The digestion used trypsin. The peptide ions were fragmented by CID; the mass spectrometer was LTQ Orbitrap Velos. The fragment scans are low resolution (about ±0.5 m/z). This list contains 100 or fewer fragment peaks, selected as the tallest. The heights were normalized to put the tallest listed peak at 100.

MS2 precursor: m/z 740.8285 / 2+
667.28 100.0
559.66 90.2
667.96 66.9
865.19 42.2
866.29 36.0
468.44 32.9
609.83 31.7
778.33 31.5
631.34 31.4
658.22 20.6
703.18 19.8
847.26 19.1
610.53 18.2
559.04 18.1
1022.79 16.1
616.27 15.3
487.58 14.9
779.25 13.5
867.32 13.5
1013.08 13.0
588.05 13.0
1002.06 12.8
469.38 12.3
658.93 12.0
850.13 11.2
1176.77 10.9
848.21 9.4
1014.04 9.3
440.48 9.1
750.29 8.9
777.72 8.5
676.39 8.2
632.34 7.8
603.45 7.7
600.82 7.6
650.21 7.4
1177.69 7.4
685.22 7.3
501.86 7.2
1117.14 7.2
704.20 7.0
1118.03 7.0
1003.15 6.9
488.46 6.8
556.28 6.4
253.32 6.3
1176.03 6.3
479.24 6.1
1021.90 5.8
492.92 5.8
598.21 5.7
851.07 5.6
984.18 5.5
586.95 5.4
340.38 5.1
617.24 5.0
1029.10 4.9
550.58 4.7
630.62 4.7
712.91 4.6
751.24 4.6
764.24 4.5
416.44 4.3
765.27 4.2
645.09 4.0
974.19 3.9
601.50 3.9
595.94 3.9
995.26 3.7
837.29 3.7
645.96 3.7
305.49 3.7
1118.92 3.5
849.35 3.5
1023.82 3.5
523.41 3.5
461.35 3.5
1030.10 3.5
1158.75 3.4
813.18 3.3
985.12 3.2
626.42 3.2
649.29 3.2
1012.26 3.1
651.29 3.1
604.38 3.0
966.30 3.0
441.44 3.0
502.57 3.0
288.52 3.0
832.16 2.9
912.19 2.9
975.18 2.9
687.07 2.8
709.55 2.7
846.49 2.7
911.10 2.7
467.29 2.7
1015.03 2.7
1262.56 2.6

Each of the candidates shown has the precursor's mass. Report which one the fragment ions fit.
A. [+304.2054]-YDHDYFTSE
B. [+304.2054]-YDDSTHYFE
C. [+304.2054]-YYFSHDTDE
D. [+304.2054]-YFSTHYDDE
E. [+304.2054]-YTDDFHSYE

Choice C, [+304.2054]-YYFSHDTDE.

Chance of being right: 99%
Matched peaks: y4 = 479.24 | y5 = 616.27 | y6 = 703.18 | y7 = 850.13 | y8 = 1013.08 | b1 = 468.44 | b2 = 631.34 | b3 = 778.33 | b4 = 865.19 | b6 2+ = 559.66 | b7 2+ = 609.83 | b8 2+ = 667.28 | y5-H2O = 598.21 | y6-H2O = 685.22 | y7-H2O = 832.16 | y8-H2O = 995.26 | b4-H2O = 847.26 | a3 = 750.29 | b1 isotope = 469.38 | y5 isotope = 617.24 | b2 isotope = 632.34 | y6 isotope = 704.20 | b3 isotope = 779.25 | b4-H2O isotope = 848.21 | y7 isotope = 851.07 | y8 isotope = 1014.04